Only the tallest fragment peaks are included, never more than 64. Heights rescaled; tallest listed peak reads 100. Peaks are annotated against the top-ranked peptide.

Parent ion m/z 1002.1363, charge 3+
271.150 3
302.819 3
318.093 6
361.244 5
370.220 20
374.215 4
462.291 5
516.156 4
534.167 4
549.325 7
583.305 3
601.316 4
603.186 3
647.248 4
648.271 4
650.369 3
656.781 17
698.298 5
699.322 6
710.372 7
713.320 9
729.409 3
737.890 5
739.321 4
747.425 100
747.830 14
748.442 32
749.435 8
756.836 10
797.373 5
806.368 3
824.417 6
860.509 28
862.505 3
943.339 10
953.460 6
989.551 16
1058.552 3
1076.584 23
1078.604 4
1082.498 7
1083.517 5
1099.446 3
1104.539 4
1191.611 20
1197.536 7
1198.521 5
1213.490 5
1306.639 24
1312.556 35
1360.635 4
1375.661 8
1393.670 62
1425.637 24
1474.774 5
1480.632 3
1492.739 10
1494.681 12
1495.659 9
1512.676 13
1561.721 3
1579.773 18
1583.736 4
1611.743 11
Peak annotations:
- 361.24: y3
- 462.29: y4
- 549.33: y5
- 650.37: y6
- 747.43: y7
- 374.22: y7++
- 860.51: y8
- 989.55: y9
- 1076.58: y10
- 1191.61: y11
- 1306.64: y12
- 1393.67: y13
- 1492.74: y14
- 1579.77: y15
- 370.22: b3
- 710.37: b6
- 824.42: b7
- 953.46: b8
- 1082.50: b9
- 1197.54: b10
- 1312.56: b11
- 656.78: b11++
- 1425.64: b12
- 713.32: b12++
- 1512.68: b13
- 756.84: b13++
- 1611.74: b14
- 806.37: b14++
- 729.41: y7-H2O
- 1375.66: y13-H2O
- 648.27: b11-NH3++
- 1495.66: b13-NH3
- 747.83: b13-H2O++
- 797.37: b14-H2O++
- 1583.74: a14
- 271.15: internal NR
- 318.09: internal SDD
- 601.32: internal PTSTTL
Proposed sequence: VNRPGWNEEDDISVSDDSELPTSTTLK
Confidence: confident
Modifications: none; Calculated mass: 3003.3945 Da; Precursor error: -2.5 ppm; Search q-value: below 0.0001; Species: Mus musculus; Measured neutral mass: 3003.387 Da

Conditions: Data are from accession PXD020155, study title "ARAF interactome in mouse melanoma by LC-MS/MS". Taxonomy: Mus musculus. The peptides result from digestion with trypsin. Instrument and fragmentation method: Q Exactive HF-X, HCD.